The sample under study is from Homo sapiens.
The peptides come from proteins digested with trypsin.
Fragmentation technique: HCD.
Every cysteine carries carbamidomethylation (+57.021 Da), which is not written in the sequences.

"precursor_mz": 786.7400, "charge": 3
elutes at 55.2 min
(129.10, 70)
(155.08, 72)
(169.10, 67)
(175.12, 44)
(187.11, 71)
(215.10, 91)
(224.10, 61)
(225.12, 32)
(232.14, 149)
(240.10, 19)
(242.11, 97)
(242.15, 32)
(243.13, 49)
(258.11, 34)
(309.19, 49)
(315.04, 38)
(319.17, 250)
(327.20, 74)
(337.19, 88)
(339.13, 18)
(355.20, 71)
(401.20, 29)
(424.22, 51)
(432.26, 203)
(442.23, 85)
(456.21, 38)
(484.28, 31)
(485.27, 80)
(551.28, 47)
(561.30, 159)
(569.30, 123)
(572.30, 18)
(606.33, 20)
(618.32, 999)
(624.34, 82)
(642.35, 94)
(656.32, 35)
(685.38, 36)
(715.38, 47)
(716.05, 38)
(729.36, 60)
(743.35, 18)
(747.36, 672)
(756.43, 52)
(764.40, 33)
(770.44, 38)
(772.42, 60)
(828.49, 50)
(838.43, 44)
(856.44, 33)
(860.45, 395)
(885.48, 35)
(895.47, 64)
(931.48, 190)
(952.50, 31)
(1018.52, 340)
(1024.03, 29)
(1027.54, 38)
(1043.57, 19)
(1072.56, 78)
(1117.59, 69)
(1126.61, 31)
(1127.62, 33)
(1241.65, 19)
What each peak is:
- 618.32: y6+
- 747.36: y7+
- 860.45: y8+
- 1018.52: y10+
- 319.17: y3+
- 432.26: y4+
- 931.48: y9+
- 561.30: y5+
- 232.14: y2+
- 569.30: b6+
- 242.11: internal PGS
- 215.10: b2+
- 442.23: internal PGSIS
- 485.27: internal KQQ(+0.98)V
- 1072.56: y21++
- 155.08: internal PG
- 355.20: internal PGSI
- 187.11: a2+
- 1117.59: y11+
- 895.47: y17++
- 224.10: internal PGS-H2O
- 729.36: y7-H2O+
- 243.13: internal LE
- 551.28: b6-H2O+
- 715.38: y21+++
- 175.12: y1+
- 838.43: b9-H2O+
- 456.21: b5+
- 656.32: b7+
- 258.11: internal QQ(+0.98)
- 856.44: b9+
- 225.12: internal LE-H2O
- 1024.03: y20++
- 401.20: internal SALE
- 743.35: b8+
Plausible peptides:
#1 VDPGSISSLKQQ(+0.98)VSALEGELSGR	50%
#2 VDPGSISSLKQ(+0.98)QVSALEGELSGR	50%
Neutral mass: 2357.198 Da